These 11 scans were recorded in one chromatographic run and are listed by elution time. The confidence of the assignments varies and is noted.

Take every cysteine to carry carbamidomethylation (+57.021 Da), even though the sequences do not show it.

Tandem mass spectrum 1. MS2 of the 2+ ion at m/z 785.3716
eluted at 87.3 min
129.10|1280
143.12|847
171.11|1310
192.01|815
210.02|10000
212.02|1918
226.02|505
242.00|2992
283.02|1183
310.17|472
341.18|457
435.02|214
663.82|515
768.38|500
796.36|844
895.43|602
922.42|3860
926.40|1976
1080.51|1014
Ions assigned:
* 310.17 = y2
* 796.36 = y6
* 895.43 = y7
* 1080.51 = y9
* 171.11 = b2
* 129.10 = y1-H2O
* 341.18 = b4-H2O
* 143.12 = a2
Top hit: AVTSMNAVAYHDYK - 90%
Source protein: Cobyric acid synthase (cobQ, Q88M97)
Residues: 94-107
Measured neutral mass: 1568.729 Da

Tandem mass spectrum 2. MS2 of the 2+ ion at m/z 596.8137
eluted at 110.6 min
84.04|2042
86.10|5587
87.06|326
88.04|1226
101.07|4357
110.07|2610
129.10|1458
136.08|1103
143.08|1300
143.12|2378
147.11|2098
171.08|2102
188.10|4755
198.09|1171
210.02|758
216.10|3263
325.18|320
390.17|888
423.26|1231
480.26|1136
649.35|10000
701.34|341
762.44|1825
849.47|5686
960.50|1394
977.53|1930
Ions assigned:
* 147.11 = y1
* 423.26 = y3
* 649.35 = y5
* 325.18 = y5^2
* 762.44 = y6
* 849.47 = y7
* 977.53 = y8
* 216.10 = b2
* 129.10 = y1-H2O
* 960.50 = y8-NH3
* 480.26 = y8-H2O^2
* 198.09 = b2-H2O
* 87.06 = a1
* 188.10 = a2
* 390.17 = internal-PEY
* 84.04 = imm. E-H2O
* 86.10 = imm. L/I
* 101.07 = imm. Q
* 136.08 = imm. Y
Top hit: NTQSLPEYLK - 99%
Source protein: Carbamoyl phosphate synthase small chain (carA, Q88DU5)
Residues: 94-103
Measured neutral mass: 1191.613 Da

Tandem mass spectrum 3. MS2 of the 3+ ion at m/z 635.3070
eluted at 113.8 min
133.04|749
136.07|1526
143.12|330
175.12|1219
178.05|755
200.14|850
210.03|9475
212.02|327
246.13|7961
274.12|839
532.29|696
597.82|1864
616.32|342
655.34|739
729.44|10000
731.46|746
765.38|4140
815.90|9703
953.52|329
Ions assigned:
* 175.12 = y1
* 597.82 = y10^2
* 655.34 = y11^2
* 765.38 = y13^2
* 815.90 = y14^2
* 274.12 = b2
* 133.04 = a1
* 246.13 = a2
* 136.07 = imm. Y
Top hit: CLTGYDLAHLRDEQGR - 90%
Source protein: D-2-hydroxyglutarate dehydrogenase (ydiJ, Q88EH0)
Residues: 237-252
Measured neutral mass: 1902.899 Da

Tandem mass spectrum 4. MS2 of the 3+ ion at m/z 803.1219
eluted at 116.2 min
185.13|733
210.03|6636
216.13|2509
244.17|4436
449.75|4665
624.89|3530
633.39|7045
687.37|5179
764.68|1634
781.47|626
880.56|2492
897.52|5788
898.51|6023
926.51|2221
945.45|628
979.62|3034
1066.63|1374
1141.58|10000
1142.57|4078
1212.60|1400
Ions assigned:
* 687.37 = y6
* 1141.58 = y11
* 1212.60 = y12
* 781.47 = b7
* 880.56 = b8
* 979.62 = b9
* 1066.63 = b10
* 633.39 = b12^2
* 624.89 = b12-NH3^2
* 216.13 = internal-SK
Top hit: LLRPAMVVVSKAPSAAQPSINEK isolated at M+1 - 90%
Measured neutral mass: 2406.344 Da (M+1 peak)

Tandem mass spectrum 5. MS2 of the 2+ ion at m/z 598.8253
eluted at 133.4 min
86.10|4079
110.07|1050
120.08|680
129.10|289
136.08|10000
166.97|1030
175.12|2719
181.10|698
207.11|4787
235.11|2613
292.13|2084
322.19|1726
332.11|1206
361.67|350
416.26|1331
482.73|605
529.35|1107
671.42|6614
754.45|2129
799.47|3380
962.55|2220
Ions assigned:
* 175.12 = y1
* 416.26 = y4
* 529.35 = y5
* 671.42 = y7
* 799.47 = y8
* 962.55 = y9
* 235.11 = b2
* 207.11 = a2
* 292.13 = internal-YQ
* 86.10 = imm. L/I
* 136.08 = imm. Y
Top hit: AYYQAALAAVR - 99%
Source protein: DUF2059 domain-containing protein (PP_5160, Q88CM0)
Residues: 227-237
Measured neutral mass: 1195.636 Da

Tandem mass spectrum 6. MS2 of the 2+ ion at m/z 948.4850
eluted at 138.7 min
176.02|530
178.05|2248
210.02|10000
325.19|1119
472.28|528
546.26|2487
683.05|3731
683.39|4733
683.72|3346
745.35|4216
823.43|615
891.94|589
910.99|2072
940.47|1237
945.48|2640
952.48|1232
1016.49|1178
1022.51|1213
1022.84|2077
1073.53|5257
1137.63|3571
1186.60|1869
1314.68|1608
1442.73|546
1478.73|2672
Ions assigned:
* 546.26 = y5
* 745.35 = y7
* 945.48 = y9
* 1073.53 = y10
* 1186.60 = y11
* 1314.68 = y12
* 1442.73 = y13
* 891.94 = y16^2
* 823.43 = b7
Top hit: LPDQQQIQSIAQGEANR - 99%
Source protein: Motility protein fimV (fimV, Q88LE1)
Residues: 206-222
Measured neutral mass: 1894.955 Da

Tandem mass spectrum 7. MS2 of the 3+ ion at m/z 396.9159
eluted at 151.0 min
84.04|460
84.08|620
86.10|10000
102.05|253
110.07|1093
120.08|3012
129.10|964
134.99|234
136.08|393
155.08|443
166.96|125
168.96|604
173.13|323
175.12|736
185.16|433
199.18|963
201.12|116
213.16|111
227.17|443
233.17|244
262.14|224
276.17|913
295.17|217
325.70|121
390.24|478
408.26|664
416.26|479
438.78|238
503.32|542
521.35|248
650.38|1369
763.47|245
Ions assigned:
* 262.14 = y2
* 390.24 = y3
* 503.32 = y4
* 650.38 = y5
* 325.70 = y5^2
* 763.47 = y6
* 438.78 = y7^2
* 129.10 = y1-H2O
* 295.17 = b3-H2O
* 408.26 = b4-H2O
* 521.35 = b5-H2O
* 199.18 = internal-IL-CO
* 227.17 = internal-IL
* 84.04 = imm. Q-NH3
* 84.08 = imm. K-NH3
* 86.10 = imm. L/I
* 120.08 = imm. F
Top hit: QAILLFIKDK - 99%
Source protein: Transcriptional regulator-related protein (PP_4133, Q88FG3)
Residues: 97-106
Measured neutral mass: 1187.726 Da

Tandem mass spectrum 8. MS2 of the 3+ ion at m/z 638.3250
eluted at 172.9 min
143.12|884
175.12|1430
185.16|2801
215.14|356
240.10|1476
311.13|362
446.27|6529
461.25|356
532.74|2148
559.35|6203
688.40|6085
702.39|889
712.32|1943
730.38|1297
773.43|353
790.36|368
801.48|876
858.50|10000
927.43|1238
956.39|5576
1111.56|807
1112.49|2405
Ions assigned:
* 175.12 = y1
* 446.27 = y4
* 559.35 = y5
* 688.40 = y6
* 801.48 = y7
* 858.50 = y8
* 712.32 = b7
* 956.39 = b9
* 1112.49 = b11
* 215.14 = internal-TL
Top hit: GHESSTLEDVGLEIGLTR - 90%
Source protein: RNA polymerase sigma factor RpoS (rpoS, Q88ME8)
Residues: 288-305
Measured neutral mass: 1911.953 Da

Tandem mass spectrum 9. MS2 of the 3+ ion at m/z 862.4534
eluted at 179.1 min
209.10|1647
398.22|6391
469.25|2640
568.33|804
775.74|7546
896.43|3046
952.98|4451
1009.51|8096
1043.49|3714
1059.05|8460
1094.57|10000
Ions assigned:
* 896.43 = y16^2
* 952.98 = y17^2
* 1009.51 = y18^2
* 1059.05 = y19^2
* 1094.57 = y20^2
* 775.74 = y21^3
* 398.22 = b3
* 469.25 = b4
* 568.33 = b5
* 209.10 = internal-HA
Top hit: IFHAVLLSNVEQMGVTTDDIARR - 60%
Measured neutral mass: 2584.338 Da

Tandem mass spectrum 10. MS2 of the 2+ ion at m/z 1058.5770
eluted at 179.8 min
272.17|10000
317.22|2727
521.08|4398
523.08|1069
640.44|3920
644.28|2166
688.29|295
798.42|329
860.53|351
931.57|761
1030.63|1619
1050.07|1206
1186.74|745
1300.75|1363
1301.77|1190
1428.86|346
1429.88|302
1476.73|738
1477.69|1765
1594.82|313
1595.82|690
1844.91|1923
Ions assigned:
* 317.22 = y3
* 640.44 = y6
* 860.53 = y8
* 931.57 = y9
* 1030.63 = y10
* 1186.74 = y12
* 1300.75 = y13
* 1428.86 = y14
* 688.29 = b6
* 1476.73 = b14
* 1050.07 = prec-NH3^2
Top hit: GIEEQMKNGVVAGYPLIGLK - 45%; alternatively GIEEQMKNGVVAGYPLLGLK - 45%
Leucine and isoleucine cannot be told apart here.
Measured neutral mass: 2115.139 Da

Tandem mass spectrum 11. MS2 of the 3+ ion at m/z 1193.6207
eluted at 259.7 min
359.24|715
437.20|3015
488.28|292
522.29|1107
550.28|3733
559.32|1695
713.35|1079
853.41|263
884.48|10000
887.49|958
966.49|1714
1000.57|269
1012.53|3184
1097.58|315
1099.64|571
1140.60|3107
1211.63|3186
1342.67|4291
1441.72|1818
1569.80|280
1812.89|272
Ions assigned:
* 359.24 = y3
* 488.28 = y4
* 559.32 = y5
* 884.48 = y8
* 1012.53 = y9
* 1140.60 = y10
* 1211.63 = y11
* 1342.67 = y12
* 1441.72 = y13
* 1569.80 = y14
* 437.20 = b4
* 550.28 = b5
* 713.35 = b6
* 1097.58 = b10
* 853.41 = b8-H2O
* 966.49 = b9-H2O
* 522.29 = a5
Top hit: (pyro)-QEVPLYGTLLELVSEINQQVMAQQPEVAEALR - 90%
Source protein: 2-oxoadipate dioxygenase/decarboxylase (hglS, Q88CC1)
Residues: 26-57
Measured neutral mass: 3577.840 Da

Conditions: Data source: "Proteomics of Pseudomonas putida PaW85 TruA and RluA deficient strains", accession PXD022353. Material from Pseudomonas putida KT2440 was analysed. Experimental condition: strain: PaW85 (KT2440 isogenic); material: whole cells; genotype: wild type; medium: M9 glucose + casamino acids; time: mid-log phase. enzyme=trypsin. Source instrument: LTQ Orbitrap XL.